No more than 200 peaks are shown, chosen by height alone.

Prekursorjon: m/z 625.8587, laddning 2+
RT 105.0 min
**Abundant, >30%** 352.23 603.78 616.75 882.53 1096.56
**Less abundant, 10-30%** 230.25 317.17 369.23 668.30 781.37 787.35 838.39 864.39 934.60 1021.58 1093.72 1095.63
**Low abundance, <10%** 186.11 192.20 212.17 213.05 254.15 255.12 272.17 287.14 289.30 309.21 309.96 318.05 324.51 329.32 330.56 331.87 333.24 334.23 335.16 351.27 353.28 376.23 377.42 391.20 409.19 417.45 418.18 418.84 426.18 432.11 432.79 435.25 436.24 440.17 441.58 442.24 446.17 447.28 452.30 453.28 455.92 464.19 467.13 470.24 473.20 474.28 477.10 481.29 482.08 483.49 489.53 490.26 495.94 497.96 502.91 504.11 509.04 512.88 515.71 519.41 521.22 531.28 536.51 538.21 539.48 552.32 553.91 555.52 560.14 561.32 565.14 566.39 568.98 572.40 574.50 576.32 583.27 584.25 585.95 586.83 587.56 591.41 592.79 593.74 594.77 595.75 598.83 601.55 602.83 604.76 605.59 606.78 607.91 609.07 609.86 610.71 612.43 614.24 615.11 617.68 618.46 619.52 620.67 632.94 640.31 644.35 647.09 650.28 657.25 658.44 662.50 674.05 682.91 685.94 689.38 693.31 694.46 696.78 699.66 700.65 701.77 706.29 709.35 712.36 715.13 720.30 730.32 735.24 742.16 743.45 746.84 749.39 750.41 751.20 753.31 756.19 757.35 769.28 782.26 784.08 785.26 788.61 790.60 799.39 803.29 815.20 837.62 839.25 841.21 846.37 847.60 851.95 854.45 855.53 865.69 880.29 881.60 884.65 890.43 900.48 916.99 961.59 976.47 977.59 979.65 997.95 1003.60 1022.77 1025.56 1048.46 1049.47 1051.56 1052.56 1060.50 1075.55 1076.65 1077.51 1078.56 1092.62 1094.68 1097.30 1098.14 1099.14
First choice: (tmt)-SFGFLTPPR
Match confidence: 0.99
Modified residues: a TMT 6/10/11-plex tag on the N-terminus | Calculated monoisotopic mass: 1249.7022 Da | Precursor mass error: +0.5 ppm | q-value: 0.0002 | Source protein: ATP-dependent RNA helicase (PAPYR_11923, A0ABQ8U2U5) | Protein's organism: Paratrimastix pyriformis | Measured neutral mass: 1249.703 Da | Residues whose order the peaks leave open: P7-R9
Labelled peaks: 255.12 -> y2-NH3, 289.30 -> a1, 317.17 -> b1, 351.27 -> y3-H2O, 352.23 -> y3-NH3, 353.28 -> y3-NH3 iso1, 369.23 -> y3, 436.24 -> a2, 452.30 -> y4-H2O, 464.19 -> b2, 470.24 -> y4, 521.22 -> b3, 583.27 -> y5, 584.25 -> y5 iso1, 616.75 -> precursor-H2O 2+, 640.31 -> a4, 668.30 -> b4, 730.32 -> y6, 781.37 -> b5, 782.26 -> b5 iso1, 787.35 -> y7, 854.45 -> a6, 864.39 -> b6-H2O, 882.53 -> b6, 934.60 -> y8

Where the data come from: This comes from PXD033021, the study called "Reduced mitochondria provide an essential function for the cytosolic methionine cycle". This one is from Paratrimastix pyriformis. The sample: material: cells; tmt channels: differential centrifugation subcellular fractions (LOPIT). Protease used: trypsin. Setup: Orbitrap Fusion, CID. The fragment scans are low resolution (about ±0.5 m/z).